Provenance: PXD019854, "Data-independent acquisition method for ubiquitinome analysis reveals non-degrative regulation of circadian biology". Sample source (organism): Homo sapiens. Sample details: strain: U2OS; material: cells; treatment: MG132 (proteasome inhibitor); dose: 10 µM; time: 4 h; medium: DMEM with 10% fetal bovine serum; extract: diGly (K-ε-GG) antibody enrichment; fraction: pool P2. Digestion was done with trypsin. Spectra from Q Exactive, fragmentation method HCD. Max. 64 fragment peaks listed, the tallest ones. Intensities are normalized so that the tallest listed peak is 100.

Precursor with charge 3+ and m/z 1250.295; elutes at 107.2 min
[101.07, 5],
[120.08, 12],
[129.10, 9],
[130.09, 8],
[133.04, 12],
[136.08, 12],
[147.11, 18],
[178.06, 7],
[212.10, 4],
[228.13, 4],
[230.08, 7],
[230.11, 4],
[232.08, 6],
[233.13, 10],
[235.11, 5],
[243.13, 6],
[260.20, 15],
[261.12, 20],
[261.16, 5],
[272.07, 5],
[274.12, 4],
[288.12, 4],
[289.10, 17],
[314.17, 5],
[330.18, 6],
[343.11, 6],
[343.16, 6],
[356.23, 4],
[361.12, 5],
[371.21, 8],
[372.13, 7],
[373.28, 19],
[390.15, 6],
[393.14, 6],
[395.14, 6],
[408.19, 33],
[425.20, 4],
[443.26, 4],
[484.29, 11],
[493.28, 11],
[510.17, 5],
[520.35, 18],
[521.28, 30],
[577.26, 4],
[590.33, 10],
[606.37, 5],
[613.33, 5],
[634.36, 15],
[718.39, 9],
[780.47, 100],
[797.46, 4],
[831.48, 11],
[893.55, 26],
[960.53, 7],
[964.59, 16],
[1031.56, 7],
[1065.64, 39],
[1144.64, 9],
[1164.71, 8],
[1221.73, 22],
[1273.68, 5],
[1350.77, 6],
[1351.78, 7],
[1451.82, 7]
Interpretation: FSLK[+114.0429]QIEALEC[+57.0215]AYDNLC[+57.0215]QTEGVTALPYFLIK
How sure: 99%
Modifications: a diglycine remnant of ubiquitin on K4, carbamidomethylation on C11 and carbamidomethylation on C17; Explained intensity: 94%; From protein: Ubiquitin-like modifier-activating enzyme ATG7 (ATG7, O95352); Organism: Homo sapiens; Precursor neutral mass: 3747.863 Da
Assigned peaks: immonium Q 101.07; immonium F 120.08; y(1)-18 129.10; y(1)-17 130.09; immonium C(cam) 133.04; immonium Y 136.08; y(1) 147.11; int(QT-18) 212.10; int(NL) 228.13; int(DN) 230.08; int(QT) 230.11; int(C[+57.0215]A) 232.08; int(PY-28) 233.13; b(2) 235.11; int(IE) 243.13; y(2) 260.20; int(PY) 261.12; int(FL) 261.16; int(LC[+57.0215]) 274.12; int(TEG) 288.12; int(C[+57.0215]Q) 289.10; int(IEA) 314.17; b(3)-18 330.18; int(EC[+57.0215]A-18) 343.11; int(DNL) 343.16; int(LK[+114.0429]) 356.23; int(EC[+57.0215]A) 361.12; int(K[+114.0429]Q) 371.21; int(C[+57.0215]QT-18) 372.13; y(3) 373.28; int(C[+57.0215]QT) 390.15; int(YDN) 393.14; int(C[+57.0215]AY) 395.14; int(PYF) 408.19; int(SLK[+114.0429]) 443.26; int(LK[+114.0429]Q) 484.29; int(C[+57.0215]AYD) 510.17; y(4) 520.35; int(LPYF) 521.28; b(4) 590.33; int(K[+114.0429]QIE) 613.33; int(PYFLI) 634.36; b(5) 718.39; y(6) 780.47; b(6) 831.48; y(7) 893.55; b(7) 960.53; y(8) 964.59; b(8) 1031.56; y(9) 1065.64; b(9) 1144.64; y(10) 1164.71; y(11) 1221.73; b(10) 1273.68; y(12) 1350.77; y(12) isotope 1351.78; y(13) 1451.82